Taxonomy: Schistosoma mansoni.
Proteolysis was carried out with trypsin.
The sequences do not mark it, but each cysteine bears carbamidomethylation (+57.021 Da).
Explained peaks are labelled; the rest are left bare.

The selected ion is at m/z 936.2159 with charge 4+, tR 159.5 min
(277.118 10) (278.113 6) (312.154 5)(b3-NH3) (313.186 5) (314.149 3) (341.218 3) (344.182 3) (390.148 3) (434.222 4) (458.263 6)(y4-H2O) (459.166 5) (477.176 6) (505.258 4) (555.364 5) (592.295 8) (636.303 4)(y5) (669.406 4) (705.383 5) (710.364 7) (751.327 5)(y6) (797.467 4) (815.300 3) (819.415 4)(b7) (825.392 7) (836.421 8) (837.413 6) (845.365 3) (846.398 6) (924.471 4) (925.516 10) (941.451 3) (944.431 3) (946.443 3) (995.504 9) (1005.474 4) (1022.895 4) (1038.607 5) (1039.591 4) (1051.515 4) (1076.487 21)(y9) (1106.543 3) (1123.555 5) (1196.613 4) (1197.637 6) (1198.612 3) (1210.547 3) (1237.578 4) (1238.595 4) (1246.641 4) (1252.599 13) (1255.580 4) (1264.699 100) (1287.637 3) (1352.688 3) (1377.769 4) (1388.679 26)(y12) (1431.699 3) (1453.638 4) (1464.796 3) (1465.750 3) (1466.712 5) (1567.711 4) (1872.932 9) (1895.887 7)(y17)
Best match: AKEVLDYLNAQLSNTSVGSYSLPSKPLDDCSELK (60%) or other (40%)
Observed mass: 3740.834 Da